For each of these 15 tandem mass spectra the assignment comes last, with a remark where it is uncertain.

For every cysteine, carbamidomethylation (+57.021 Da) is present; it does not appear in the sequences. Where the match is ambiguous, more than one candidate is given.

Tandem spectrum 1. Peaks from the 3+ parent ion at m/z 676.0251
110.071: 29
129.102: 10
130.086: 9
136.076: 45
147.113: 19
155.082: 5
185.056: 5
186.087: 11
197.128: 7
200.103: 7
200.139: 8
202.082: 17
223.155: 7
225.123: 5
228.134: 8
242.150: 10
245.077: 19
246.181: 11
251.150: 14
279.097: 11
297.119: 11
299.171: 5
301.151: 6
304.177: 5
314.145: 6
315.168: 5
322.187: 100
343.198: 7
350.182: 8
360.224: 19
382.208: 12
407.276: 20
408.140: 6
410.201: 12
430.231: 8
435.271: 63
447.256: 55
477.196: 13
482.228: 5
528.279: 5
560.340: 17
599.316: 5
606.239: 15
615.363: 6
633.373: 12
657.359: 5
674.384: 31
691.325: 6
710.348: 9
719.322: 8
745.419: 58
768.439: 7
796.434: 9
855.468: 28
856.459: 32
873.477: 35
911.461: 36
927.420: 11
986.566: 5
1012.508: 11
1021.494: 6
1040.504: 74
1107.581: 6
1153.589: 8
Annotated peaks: 110.07 = H immonium, 129.10 = y1-H2O, 130.09 = y1-NH3, 136.08 = Y immonium, 147.11 = y1, 186.09 = int AN, 200.10 = int QA, 200.14 = int NI-CO, 202.08 = int SN, 223.16 = int HL-CO, 228.13 = int NI, 242.15 = int IQ, 245.08 = int DE, 246.18 = y2, 251.15 = int HL, 279.10 = int YD, 299.17 = int ANI, 301.15 = int SNV, 304.18 = b3-H2O, 314.15 = int QAN, 315.17 = int NIS, 322.19 = b3, 343.20 = y3-NH3, 360.22 = y3, 407.28 = a4, 408.14 = int YDE, 430.23 = y4-NH3, 435.27 = b4, 447.26 = y4, 477.20 = int PTYD, 560.34 = y5, 606.24 = int PTYDE, 615.36 = b6-H2O, 633.37 = b6, 657.36 = y6-NH3, 674.38 = y6, 719.32 = int PTYDEI, 745.42 = y7, 768.44 = a7, 796.43 = b7, 855.47 = y8-H2O, 856.46 = y8-NH3, 873.48 = y8, 911.46 = b8, 986.57 = y9, 1012.51 = a9, 1040.50 = b9, 1153.59 = b10
Interpretation: LAHLPTYDEIQANISNVK
How sure: 0.99
Alternatives: nothing close
Share of listed intensity explained: 89% | Bonds covered: 14 of 17 | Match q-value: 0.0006 | Observed mass: 2025.053 Da | Stretches of unproven order: L1-H3, P5-T6

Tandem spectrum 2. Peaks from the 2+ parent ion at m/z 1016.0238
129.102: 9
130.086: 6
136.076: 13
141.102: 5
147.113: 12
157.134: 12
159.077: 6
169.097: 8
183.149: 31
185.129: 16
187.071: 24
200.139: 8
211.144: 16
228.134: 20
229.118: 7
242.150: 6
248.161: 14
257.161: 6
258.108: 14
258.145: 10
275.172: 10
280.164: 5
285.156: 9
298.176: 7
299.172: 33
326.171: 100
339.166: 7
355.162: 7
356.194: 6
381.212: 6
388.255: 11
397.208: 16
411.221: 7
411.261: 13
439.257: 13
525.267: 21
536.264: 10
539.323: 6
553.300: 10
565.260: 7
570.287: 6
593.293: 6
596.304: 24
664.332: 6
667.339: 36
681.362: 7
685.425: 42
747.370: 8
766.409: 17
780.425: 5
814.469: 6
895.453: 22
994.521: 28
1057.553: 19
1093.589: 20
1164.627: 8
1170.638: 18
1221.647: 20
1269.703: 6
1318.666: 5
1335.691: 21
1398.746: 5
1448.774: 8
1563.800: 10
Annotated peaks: 129.10 = y1-H2O, 130.09 = y1-NH3, 136.08 = Y immonium, 147.11 = y1, 159.08 = a2, 187.07 = b2, 228.13 = int GAV, 242.15 = int VAA, 248.16 = y2, 258.11 = b3, 285.16 = int LNG, 326.17 = int PLD, 355.16 = b4, 356.19 = int LNGA, 397.21 = int APLD, 411.22 = y3, 439.26 = int PLDL, 525.27 = y4, 553.30 = int PLDLN, 565.26 = b6-H2O, 596.30 = y5, 667.34 = y6, 766.41 = y7, 895.45 = y8, 994.52 = y9, 1093.59 = y10, 1164.63 = y11, 1221.65 = y12, 1318.67 = y13-NH3, 1335.69 = y13, 1448.77 = y14, 1563.80 = y15
Interpretation: GEAPLDLNGAVVEVAANYTK
How sure: 0.99
Alternatives: nothing close
Share of listed intensity explained: 60% | Bonds covered: 18 of 19 | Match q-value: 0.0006 | Observed mass: 2030.033 Da | Stretches of unproven order: G1-E2

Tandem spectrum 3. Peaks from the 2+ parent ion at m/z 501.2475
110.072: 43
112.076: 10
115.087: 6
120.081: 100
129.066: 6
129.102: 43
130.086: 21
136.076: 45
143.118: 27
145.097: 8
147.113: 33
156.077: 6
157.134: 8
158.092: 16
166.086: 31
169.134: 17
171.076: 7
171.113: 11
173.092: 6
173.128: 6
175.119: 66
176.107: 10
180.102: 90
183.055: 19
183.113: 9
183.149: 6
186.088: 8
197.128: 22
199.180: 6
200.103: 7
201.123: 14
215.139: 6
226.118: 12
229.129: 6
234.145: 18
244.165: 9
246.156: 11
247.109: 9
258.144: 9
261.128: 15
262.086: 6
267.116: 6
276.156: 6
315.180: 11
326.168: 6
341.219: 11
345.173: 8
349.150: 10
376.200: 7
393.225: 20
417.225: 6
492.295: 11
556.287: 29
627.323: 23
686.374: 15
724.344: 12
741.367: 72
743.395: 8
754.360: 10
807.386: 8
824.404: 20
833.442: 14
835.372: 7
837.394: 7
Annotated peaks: 120.08 = F immonium, 136.08 = Y immonium, 158.09 = y1-NH3, 175.12 = y1, 197.13 = b2-CH4SO, 229.13 = y2-NH3, 246.16 = y2, 261.13 = b2, 349.15 = int NAY, 376.20 = y3-NH3, 393.23 = y3, 556.29 = y4, 627.32 = y5, 724.34 = y6-NH3, 741.37 = y6, 824.40 = y7-CH4SO
Interpretation: LM(ox)NAYFAR
How sure: 0.99
Alternatives: nothing close
Share of listed intensity explained: 42% | Bonds covered: 6 of 7 | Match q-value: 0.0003 | Observed mass: 1000.480 Da | Stretches of unproven order: L1-M2

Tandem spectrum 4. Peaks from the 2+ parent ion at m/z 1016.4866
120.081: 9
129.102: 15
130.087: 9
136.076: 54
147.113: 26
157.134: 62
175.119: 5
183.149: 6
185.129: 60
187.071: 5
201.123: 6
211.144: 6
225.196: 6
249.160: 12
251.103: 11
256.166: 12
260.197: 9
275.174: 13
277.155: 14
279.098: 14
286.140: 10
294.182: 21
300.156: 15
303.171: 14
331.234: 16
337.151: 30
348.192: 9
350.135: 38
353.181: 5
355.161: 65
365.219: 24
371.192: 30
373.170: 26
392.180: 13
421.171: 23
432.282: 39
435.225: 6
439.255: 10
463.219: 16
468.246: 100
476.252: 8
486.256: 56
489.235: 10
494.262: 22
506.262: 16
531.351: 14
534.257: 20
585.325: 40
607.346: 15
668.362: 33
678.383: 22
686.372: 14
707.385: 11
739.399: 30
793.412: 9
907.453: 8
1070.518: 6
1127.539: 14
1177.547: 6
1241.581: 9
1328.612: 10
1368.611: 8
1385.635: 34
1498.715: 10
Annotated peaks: 120.08 = F immonium, 129.10 = y1-H2O, 130.09 = y1-NH3, 136.08 = Y immonium, 147.11 = y1, 157.13 = a2, 185.13 = b2, 187.07 = int AD, 251.10 = int DY-CO, 256.17 = b3, 277.16 = y2-NH3, 279.10 = int DY, 294.18 = y2, 300.16 = int IAD, 348.19 = y3-NH3, 350.14 = int ADY, 353.18 = b4-H2O, 365.22 = y3, 371.19 = b4, 392.18 = int DYL, 463.22 = int IADY, 476.25 = y4-H2O, 494.26 = y4, 506.26 = a5, 534.26 = b5, 607.35 = y5, 678.38 = y6, 793.41 = y7, 907.45 = y8, 1070.52 = y9, 1127.54 = y10, 1241.58 = y11, 1328.61 = y12, 1368.61 = y13-NH3, 1385.64 = y13, 1498.72 = y14
Interpretation: AIADYLGSNGYNDALEAFK
How sure: 0.99
Alternatives: nothing close
Share of listed intensity explained: 52% | Bonds covered: 17 of 18 | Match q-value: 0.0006 | Species: Spodoptera frugiperda | Observed mass: 2030.959 Da | Stretches of unproven order: A1-I2

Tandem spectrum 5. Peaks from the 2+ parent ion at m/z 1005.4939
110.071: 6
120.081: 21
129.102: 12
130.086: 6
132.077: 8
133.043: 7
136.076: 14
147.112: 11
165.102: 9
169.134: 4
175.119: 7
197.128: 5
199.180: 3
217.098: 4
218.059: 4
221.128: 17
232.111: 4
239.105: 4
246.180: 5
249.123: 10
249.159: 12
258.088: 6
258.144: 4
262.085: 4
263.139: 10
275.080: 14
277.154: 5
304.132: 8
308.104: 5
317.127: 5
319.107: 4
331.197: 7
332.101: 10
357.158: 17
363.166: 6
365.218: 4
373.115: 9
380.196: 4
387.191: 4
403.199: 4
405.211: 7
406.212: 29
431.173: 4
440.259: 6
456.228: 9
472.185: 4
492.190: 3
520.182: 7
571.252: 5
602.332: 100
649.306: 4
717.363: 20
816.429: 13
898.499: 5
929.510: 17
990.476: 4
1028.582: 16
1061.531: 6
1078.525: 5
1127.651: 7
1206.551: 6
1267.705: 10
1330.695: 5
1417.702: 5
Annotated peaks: 120.08 = F immonium, 129.10 = y1-H2O, 130.09 = y1-NH3, 133.04 = C(cam) immonium, 147.11 = y1, 169.13 = int PV-CO, 197.13 = int PV, 218.06 = int CG, 221.13 = a2, 246.18 = y2, 249.12 = b2, 275.08 = int NC, 304.13 = int VGM(ox), 317.13 = int CGV, 332.10 = int NCG, 357.16 = int PVC, 363.17 = b3, 403.20 = int VGM(ox)V, 406.21 = y3, 431.17 = int NCGV, 456.23 = int PVCV, 472.19 = int DPVC, 602.33 = y5, 717.36 = y6, 816.43 = y7, 929.51 = y8, 1028.58 = y9, 1127.65 = y10, 1267.71 = y12-CH4SO
Interpretation: TFNCGVGM(ox)VVIVDPVCVK
How sure: 0.99
Alternatives: nothing close
Share of listed intensity explained: 66% | Bonds covered: 11 of 17 | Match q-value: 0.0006 | Observed mass: 2008.973 Da | Stretches of unproven order: T1-F2, C4-M8, P14-V15

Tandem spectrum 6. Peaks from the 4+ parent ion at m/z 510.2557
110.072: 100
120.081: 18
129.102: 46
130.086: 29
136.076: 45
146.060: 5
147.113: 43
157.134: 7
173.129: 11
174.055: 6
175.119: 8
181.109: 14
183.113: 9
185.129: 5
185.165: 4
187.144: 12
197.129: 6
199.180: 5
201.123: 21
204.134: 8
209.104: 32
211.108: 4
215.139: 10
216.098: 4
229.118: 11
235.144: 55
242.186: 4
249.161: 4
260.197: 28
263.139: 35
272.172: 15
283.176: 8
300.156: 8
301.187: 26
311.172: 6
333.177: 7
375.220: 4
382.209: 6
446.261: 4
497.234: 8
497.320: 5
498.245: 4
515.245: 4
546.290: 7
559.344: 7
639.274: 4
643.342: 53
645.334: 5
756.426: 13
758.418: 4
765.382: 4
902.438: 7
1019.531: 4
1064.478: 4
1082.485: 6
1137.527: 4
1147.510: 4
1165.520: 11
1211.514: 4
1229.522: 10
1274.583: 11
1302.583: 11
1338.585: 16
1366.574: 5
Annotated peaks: 110.07 = H immonium, 129.10 = y1-H2O, 130.09 = y1-NH3, 147.11 = y1, 181.11 = a2, 209.10 = b2, 242.19 = y2-H2O, 260.20 = y2, 300.16 = int LAD, 375.22 = y3, 446.26 = y4, 559.34 = y5, 639.27 = b6, 1064.48 = b10-H2O, 1082.49 = b10, 1165.52 = b11-CH4SO, 1211.51 = b11-H2O, 1229.52 = b11, 1302.58 = b12-CH4SO, 1338.59 = a12, 1366.57 = b12
Interpretation: HATVDDDRATM(ox)HLLADLK
How sure: 0.99
Alternatives: nothing close
Share of listed intensity explained: 44% | Bonds covered: 10 of 17 | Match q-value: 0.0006 | Species: Spodoptera frugiperda | Observed mass: 2036.994 Da | Stretches of unproven order: H1-A2, T3-D6, D7-T10

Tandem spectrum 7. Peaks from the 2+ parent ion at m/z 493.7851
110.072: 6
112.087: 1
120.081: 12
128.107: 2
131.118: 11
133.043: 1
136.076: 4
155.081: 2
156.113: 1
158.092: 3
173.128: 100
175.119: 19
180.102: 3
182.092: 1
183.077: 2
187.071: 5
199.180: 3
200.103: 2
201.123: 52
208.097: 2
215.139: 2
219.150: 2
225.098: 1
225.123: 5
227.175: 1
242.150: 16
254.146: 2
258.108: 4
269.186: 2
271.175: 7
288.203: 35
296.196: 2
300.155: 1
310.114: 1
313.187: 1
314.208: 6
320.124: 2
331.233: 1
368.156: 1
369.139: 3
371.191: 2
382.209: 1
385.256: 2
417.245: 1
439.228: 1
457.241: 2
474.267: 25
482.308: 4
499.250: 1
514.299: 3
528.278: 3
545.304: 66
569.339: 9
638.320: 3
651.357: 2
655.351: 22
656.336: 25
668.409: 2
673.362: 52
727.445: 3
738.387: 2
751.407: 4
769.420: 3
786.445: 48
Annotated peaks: 112.09 = R-NH3 immonium, 158.09 = y1-NH3, 173.13 = a2, 175.12 = y1, 187.07 = int GE, 199.18 = int LL-CO, 200.10 = int QA, 201.12 = b2, 227.18 = int LL, 242.15 = int LQ, 258.11 = int AGE, 271.18 = y2-NH3, 288.20 = y2, 296.20 = b3-H2O, 300.16 = int GEL, 313.19 = int LQA, 314.21 = b3, 371.19 = int AGEL, 417.25 = y3, 457.24 = y4-NH3, 474.27 = y4, 528.28 = y5-NH3, 545.30 = y5, 655.35 = y6-H2O, 656.34 = y6-NH3, 673.36 = y6, 769.42 = y7-NH3, 786.45 = y7
Interpretation: SLLQAGELR
How sure: 0.99
Alternatives: nothing close
Share of listed intensity explained: 83% | Bonds covered: 7 of 8 | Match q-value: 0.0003 | Observed mass: 985.556 Da | Stretches of unproven order: S1-L2

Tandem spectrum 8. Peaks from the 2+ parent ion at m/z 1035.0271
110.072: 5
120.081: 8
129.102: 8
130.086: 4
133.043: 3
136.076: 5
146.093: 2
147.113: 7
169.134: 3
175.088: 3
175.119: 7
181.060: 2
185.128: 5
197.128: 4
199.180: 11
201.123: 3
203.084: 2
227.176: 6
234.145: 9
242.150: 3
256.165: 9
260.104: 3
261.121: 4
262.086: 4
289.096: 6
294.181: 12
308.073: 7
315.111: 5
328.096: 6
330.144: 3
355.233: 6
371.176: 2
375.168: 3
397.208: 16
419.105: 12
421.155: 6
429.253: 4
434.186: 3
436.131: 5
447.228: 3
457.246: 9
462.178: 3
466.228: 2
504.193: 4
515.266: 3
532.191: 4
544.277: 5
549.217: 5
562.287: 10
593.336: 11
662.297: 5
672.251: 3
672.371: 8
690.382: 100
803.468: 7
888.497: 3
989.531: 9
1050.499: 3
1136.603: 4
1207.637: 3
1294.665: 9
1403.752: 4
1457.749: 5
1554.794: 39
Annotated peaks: 120.08 = F immonium, 129.10 = y1-H2O, 130.09 = y1-NH3, 133.04 = C(cam) immonium, 136.08 = Y immonium, 147.11 = y1, 169.13 = int PV-CO, 197.13 = int PV, 199.18 = a2, 201.12 = int IS, 227.18 = b2, 234.15 = y2, 242.15 = int IQ, 289.10 = int QC, 294.18 = int PPV, 308.07 = int CM(ox), 355.23 = b3, 397.21 = y3, 421.16 = int CM(ox)I, 436.13 = int QCM(ox), 447.23 = int FGEL, 457.25 = int PPVY, 515.27 = b4, 544.28 = int PPVYS, 549.22 = int IQCM(ox), 593.34 = y5, 662.30 = b5, 672.37 = y6-H2O, 690.38 = y6, 803.47 = y7, 989.53 = y9, 1136.60 = y10, 1207.64 = y11, 1294.67 = y12, 1554.79 = y14
Interpretation: LIQCM(ox)ISAFGELPPVYSK
How sure: 0.90
Alternatives: nothing close
Share of listed intensity explained: 73% | Bonds covered: 14 of 17 | Observed mass: 2068.040 Da | Stretches of unproven order: G10-E11, P14-V15

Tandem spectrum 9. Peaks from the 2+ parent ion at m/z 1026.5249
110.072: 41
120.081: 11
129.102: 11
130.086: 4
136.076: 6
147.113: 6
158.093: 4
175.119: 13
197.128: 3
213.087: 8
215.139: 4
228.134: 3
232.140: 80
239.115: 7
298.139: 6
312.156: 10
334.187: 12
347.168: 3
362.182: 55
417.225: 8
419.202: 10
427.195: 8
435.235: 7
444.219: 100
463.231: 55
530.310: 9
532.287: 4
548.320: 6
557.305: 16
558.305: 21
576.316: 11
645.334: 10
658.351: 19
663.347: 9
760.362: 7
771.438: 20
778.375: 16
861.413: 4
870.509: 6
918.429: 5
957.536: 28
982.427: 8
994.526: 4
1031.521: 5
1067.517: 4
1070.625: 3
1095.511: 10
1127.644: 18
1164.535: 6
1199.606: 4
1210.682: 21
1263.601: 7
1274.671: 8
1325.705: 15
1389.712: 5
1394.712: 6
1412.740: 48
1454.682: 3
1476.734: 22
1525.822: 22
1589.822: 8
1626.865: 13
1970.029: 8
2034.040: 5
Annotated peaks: 110.07 = H immonium, 158.09 = y1-NH3, 175.12 = y1, 197.13 = a2, 213.09 = int PD, 215.14 = int TL, 232.14 = y2, 239.12 = int HT, 334.19 = a3, 347.17 = y3, 362.18 = b3, 427.20 = y4-NH3, 435.24 = a4, 444.22 = y4, 463.23 = b4, 548.32 = a5, 557.31 = y5, 558.31 = b5-H2O, 576.32 = b5, 645.33 = b6-H2O, 658.35 = y6, 663.35 = b6, 760.36 = b7-H2O, 771.44 = y7, 778.38 = b7, 861.41 = b8-CH4SO, 870.51 = y8, 918.43 = b9-CH4SO, 957.54 = y9, 982.43 = b9, 994.53 = precursor-CH4SO^2, 1031.52 = b10-CH4SO, 1067.52 = a10, 1070.63 = y10, 1095.51 = b10, 1127.64 = y11, 1164.54 = b11-H2O, 1210.68 = y12-CH4SO, 1263.60 = b12-H2O, 1274.67 = y12, 1325.71 = y13-CH4SO, 1389.71 = y13, 1394.71 = b13, 1412.74 = y14-CH4SO, 1476.73 = y14, 1525.82 = y15-CH4SO, 1589.82 = y15, 1626.87 = y16-CH4SO
Interpretation: (pyro)-QIHTLSDM(ox)GISVLTLPDGR
How sure: 0.99
Alternatives: nothing close
Share of listed intensity explained: 89% | Bonds covered: 16 of 18 | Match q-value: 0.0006 | Observed mass: 2051.035 Da | Stretches of unproven order: Q1-H3

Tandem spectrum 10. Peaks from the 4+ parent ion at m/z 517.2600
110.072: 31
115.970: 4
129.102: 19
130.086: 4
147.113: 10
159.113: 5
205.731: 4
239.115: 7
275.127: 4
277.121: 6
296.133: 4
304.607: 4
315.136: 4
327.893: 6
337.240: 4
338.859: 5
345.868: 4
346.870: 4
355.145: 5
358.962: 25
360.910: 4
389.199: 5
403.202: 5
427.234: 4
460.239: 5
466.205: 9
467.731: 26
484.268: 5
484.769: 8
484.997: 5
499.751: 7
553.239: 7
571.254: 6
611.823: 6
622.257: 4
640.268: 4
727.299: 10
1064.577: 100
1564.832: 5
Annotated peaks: 110.07 = H immonium, 129.10 = y1-H2O, 130.09 = y1-NH3, 147.11 = y1, 239.12 = b2, 275.13 = int HH, 277.12 = b6-H2O^2, 296.13 = b3, 466.21 = b10^2, 484.27 = y8^2, 553.24 = b6-H2O, 571.25 = b6, 611.82 = y11^2, 640.27 = b7-H2O, 727.30 = b8-H2O, 1064.58 = y9
Interpretation: HTGSTSSSVSAPPQAHHHLK
How sure: 0.90
Alternatives: nothing close
Share of listed intensity explained: 60% | Bonds covered: 8 of 19 | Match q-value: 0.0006 | Observed mass: 2065.011 Da | Stretches of unproven order: H1-T2, S4-S6, S7-V9, P13-L19

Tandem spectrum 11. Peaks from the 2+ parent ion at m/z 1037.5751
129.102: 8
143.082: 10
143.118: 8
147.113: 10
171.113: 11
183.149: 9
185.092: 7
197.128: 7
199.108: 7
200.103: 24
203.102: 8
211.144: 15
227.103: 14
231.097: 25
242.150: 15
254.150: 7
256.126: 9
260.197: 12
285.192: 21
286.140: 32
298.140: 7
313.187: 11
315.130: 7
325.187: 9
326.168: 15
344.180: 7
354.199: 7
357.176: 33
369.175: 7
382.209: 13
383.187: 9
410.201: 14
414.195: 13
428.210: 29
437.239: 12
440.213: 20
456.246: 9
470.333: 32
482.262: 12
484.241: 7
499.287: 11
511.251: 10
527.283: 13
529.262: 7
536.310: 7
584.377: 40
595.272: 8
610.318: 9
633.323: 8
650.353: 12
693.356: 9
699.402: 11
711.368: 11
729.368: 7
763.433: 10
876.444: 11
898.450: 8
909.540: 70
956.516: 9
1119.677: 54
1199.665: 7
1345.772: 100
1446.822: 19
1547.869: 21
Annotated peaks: 129.10 = y1-H2O, 143.08 = b2, 143.12 = int GL-CO, 147.11 = y1, 171.11 = int GL, 183.15 = int PL-CO, 185.09 = int TT-H2O, 199.11 = int TP, 200.10 = b3, 203.10 = int TT, 211.14 = int PL, 227.10 = int PE, 242.15 = int AGL, 260.20 = y2, 285.19 = a4, 286.14 = int GLD, 313.19 = b4, 325.19 = int NPL, 326.17 = int PLD, 357.18 = int AGLD, 410.20 = b5-H2O, 428.21 = b5, 437.24 = int PEPL, 440.21 = int PLDN, 470.33 = y4, 499.29 = a6, 527.28 = b6, 536.31 = int PLPLD, 584.38 = y5, 610.32 = b7-H2O, 650.35 = int PLPLDN, 699.40 = y6, 711.37 = b8-H2O, 909.54 = y8, 1119.68 = y10, 1345.77 = y12, 1446.82 = y13, 1547.87 = y14
Interpretation: AAGLDVTTPEPLPLDNPLLK
How sure: 0.99
Alternatives: nothing close
Share of listed intensity explained: 76% | Bonds covered: 14 of 19 | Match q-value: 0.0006 | Observed mass: 2073.136 Da | Stretches of unproven order: P9-E10, P11-L12, P13-L14, P17-L18

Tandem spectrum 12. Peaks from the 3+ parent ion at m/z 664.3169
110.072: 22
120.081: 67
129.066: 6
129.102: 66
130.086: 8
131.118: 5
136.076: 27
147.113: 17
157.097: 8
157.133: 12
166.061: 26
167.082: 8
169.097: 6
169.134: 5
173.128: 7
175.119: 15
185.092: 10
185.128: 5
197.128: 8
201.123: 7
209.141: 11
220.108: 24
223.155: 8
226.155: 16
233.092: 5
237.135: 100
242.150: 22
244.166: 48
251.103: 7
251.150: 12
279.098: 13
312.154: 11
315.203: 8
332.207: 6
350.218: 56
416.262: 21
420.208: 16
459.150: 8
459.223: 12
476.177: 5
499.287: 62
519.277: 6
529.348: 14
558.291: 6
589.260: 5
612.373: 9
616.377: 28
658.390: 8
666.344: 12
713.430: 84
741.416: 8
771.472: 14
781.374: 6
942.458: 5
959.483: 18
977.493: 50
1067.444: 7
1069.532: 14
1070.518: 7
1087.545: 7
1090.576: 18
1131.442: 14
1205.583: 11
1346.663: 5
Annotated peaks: 120.08 = F immonium, 175.12 = y1, 226.16 = b2, 242.15 = int GLA, 416.26 = y4, 529.35 = y5, 616.38 = y6, 713.43 = y7, 1067.44 = b10-CH4SO, 1131.44 = b10, 1205.58 = y11
Interpretation: KPPAM(ox)MNDDDFPSLGLAR
How sure: 0.45
Alternatives: KPPAMM(ox)NDDDFPSLGLAR (0.45)
Observed mass: 1989.929 Da

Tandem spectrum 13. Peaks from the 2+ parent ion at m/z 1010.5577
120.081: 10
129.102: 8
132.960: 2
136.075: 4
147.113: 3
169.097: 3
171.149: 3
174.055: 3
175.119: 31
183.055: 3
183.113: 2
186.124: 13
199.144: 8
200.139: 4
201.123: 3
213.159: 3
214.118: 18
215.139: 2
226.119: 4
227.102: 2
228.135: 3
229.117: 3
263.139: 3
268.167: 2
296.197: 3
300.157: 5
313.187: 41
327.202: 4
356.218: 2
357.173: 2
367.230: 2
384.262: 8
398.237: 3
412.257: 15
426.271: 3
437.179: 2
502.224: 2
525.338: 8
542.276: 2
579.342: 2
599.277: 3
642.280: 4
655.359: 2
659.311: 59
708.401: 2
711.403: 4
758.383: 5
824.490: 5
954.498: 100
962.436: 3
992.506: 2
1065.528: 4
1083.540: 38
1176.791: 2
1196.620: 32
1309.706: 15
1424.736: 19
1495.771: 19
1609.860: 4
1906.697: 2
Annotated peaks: 171.15 = a2, 175.12 = y1, 186.12 = int VN-CO, 199.14 = b2, 201.12 = int DL-CO, 213.16 = int VL, 214.12 = int VN, 226.12 = int PQ, 227.10 = int EP, 229.12 = int DL, 296.20 = int PVV, 300.16 = int LAD, 313.19 = b3, 327.20 = int NVL, 356.22 = int LLE, 384.26 = a4, 398.24 = int NVLA, 412.26 = b4, 426.27 = int VNVL, 525.34 = b5, 542.28 = y10^2, 579.34 = b6-NH3, 642.28 = y6-NH3, 655.36 = y12^2, 659.31 = y6, 711.40 = b7, 758.38 = y7, 824.49 = b8, 954.50 = y9, 1065.53 = y10-H2O, 1083.54 = y10, 1196.62 = y11, 1309.71 = y12, 1424.74 = y13, 1495.77 = y14
Interpretation: VVNVLADLLEPVVPQSGDR
How sure: 0.99
Alternatives: nothing close
Share of listed intensity explained: 86% | Bonds covered: 12 of 18 | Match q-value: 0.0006 | Observed mass: 2019.101 Da | Stretches of unproven order: P11-V12, P14-D18

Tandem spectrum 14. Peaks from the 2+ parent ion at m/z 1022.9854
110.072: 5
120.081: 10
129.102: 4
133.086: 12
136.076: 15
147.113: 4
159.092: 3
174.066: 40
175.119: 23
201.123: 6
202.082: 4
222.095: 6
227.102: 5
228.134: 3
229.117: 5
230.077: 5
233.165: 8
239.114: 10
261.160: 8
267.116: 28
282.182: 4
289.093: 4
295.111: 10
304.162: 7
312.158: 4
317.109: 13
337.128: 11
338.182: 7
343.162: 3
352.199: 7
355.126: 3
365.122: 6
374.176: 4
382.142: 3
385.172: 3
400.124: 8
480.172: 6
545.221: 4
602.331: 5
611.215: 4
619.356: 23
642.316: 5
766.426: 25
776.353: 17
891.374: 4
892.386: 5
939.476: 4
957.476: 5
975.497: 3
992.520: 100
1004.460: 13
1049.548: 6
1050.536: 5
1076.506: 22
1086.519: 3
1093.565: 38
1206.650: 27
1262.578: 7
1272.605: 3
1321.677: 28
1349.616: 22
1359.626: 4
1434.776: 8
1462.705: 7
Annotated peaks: 120.08 = F immonium, 136.08 = Y immonium, 175.12 = y1, 201.12 = int DL-CO, 202.08 = int SN, 227.10 = int PE, 229.12 = int DL, 230.08 = int ND, 267.12 = a2, 282.18 = int PAI, 295.11 = b2, 317.11 = int SND, 338.18 = y2, 343.16 = int NDL, 382.14 = b3, 480.17 = int YSND, 602.33 = y5-NH3, 611.22 = b5, 619.36 = y5, 766.43 = y6, 957.48 = y16^2, 975.50 = y8-NH3, 992.52 = y8, 1093.57 = y9, 1206.65 = y10, 1321.68 = y11, 1434.78 = y12
Interpretation: MYSNDLDLTPEFPAIYR
How sure: 0.99
Alternatives: nothing close
Share of listed intensity explained: 59% | Bonds covered: 12 of 16 | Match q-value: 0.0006 | Observed mass: 2043.956 Da | Stretches of unproven order: N4-D5, P10-E11, P13-I15

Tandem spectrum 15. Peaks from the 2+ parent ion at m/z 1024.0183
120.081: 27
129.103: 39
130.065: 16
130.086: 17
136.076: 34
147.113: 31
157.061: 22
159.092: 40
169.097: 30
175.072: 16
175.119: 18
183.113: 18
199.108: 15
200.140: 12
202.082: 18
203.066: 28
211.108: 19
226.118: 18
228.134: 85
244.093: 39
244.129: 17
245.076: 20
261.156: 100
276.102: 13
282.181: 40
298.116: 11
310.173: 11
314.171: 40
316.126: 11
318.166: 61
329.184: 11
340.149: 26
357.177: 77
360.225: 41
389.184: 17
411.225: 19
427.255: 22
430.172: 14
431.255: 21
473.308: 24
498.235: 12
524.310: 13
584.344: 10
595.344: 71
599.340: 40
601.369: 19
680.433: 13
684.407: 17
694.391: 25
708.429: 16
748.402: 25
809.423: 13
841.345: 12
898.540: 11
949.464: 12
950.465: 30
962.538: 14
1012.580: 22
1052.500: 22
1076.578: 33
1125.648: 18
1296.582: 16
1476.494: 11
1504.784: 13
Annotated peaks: 129.10 = y1-H2O, 130.09 = y1-NH3, 147.11 = y1, 159.09 = W immonium, 200.14 = a2, 202.08 = int SN, 211.11 = b2-NH3, 228.13 = b2, 244.09 = int NE, 244.13 = y2-NH3, 261.16 = y2, 276.10 = int M(ox)Q, 298.12 = int SNN-H2O, 316.13 = int SNN, 329.18 = a3, 340.15 = b3-NH3, 357.18 = b3, 360.23 = y3, 389.18 = int LM(ox)Q, 430.17 = int NEW, 473.31 = y4, 584.34 = y5-NH3, 601.37 = y5, 684.41 = y6-CH4SO, 748.40 = y6, 841.35 = b7-NH3, 898.54 = y8-CH4SO, 962.54 = y8, 1012.58 = y9-CH4SO, 1076.58 = y9, 1504.78 = y13
Interpretation: LNEWSNNLNTLM(ox)QLVNK
How sure: 0.99
Alternatives: nothing close
Share of listed intensity explained: 52% | Bonds covered: 11 of 16 | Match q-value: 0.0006 | Observed mass: 2046.022 Da | Stretches of unproven order: L1-N2, S5-L8, T10-L11

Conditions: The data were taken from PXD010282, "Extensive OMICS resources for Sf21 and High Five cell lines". The study's record names Spodoptera frugiperda and Trichoplusia ni. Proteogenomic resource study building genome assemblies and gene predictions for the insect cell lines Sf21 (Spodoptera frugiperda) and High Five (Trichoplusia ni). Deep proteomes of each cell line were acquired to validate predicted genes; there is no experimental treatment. Enzymatic digestion was performed using trypsin. Fragment peaks have been charge-reduced to 1+ wherever their charge could be determined.